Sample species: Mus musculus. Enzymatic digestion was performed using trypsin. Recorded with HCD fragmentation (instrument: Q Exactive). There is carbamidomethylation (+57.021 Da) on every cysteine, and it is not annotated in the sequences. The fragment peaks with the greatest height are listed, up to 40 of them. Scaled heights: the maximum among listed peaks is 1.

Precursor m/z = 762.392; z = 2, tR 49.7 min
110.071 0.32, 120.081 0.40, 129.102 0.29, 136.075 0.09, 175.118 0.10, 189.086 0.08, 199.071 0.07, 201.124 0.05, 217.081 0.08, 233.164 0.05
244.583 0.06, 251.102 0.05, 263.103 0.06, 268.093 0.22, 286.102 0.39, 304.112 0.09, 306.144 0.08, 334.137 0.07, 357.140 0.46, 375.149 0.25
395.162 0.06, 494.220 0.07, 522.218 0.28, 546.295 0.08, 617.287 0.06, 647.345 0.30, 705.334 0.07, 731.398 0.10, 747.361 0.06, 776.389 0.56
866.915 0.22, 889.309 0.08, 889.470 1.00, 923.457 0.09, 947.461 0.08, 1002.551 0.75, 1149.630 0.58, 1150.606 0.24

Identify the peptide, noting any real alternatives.
DTSAFILETK(gg)ER
Estimated confidence: high
Close rivals: nothing close

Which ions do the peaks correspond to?
175.118 (y1), 546.295 (y3), 647.345 (y4), 776.389 (y5), 889.470 (y6), 1002.551 (y7), 1149.630 (y8), 217.081 (b2), 304.112 (b3), 375.149 (b4), 522.218 (b5), 199.071 (b2-H2O), 286.102 (b3-H2O), 357.140 (b4-H2O), 617.287 (b6-H2O), 189.086 (a2), 494.220 (a5), 306.144 (int(SAF)), 120.081 (immonium F)

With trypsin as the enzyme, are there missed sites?
None were missed.

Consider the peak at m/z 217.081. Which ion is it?
m/z 217.081, ion b2, the first 2 residues (DT), charge 1+.

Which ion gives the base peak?
Ion y6 is the peak at m/z 889.470: the last 6 residues (LETKER), charge 1+.

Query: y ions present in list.
y1, y3, y4, y5, y6, y7 and y8.